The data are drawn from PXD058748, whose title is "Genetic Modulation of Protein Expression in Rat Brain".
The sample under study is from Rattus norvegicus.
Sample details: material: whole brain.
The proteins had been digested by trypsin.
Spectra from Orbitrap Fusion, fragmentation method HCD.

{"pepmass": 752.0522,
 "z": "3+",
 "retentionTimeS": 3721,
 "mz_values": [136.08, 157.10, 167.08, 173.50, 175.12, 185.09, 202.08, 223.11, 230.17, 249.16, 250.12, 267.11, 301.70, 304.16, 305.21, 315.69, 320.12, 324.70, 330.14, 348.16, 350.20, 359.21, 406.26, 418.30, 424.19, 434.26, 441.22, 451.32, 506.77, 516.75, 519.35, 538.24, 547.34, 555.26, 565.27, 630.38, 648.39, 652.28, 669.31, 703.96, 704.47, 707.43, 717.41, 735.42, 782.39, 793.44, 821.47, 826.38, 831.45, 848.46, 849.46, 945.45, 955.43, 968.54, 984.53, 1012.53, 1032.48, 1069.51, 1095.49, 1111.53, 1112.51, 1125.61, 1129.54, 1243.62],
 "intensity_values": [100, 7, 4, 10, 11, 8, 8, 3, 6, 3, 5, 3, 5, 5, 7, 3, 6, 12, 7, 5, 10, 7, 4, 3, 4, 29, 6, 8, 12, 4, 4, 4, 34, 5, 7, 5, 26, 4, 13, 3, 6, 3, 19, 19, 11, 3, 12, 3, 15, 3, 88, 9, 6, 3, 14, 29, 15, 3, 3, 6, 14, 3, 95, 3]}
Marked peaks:
  136.08 immonium Y
  157.10 internal PS-CO
  167.08 internal PS-H2O
  175.12 y1+
  185.09 internal PS
  202.08 internal SN
  267.11 internal HE
  304.16 y2+
  305.21 tag ion
  330.14 internal PSY-H2O
  348.16 internal PSY
  406.26 a1+
  424.19 y3-NH3+
  434.26 b1+
  441.22 y3+
  516.75 y8++
  519.35 a2+
  538.24 y4-NH3+
  547.34 b2+
  555.26 y4+
  565.27 y9++
  630.38 b3-H2O+
  648.39 b3+
  652.28 y5-NH3+
  669.31 y5+
  707.43 a4+
  717.41 b4-H2O+
  735.42 b4+
  782.39 y6+
  821.47 a5+
  831.45 b5-H2O+
  849.46 b5+
  945.45 y7+
  984.53 a6+
  1012.53 b6+
  1032.48 y8+
  1111.53 y9-H2O+
  1112.51 y9-NH3+
  1125.61 b7+
  1129.54 y9+
Proposed peptides:
1) [+304.2071]-ELTSNYIPSYLNNHER [99%]
Calculated mass: 2253.1351 Da
Precursor mass error: -0.1 ppm
Intensity explained: 84%
Bonds covered: 15 of 15
Order not fixed by the main ion series: none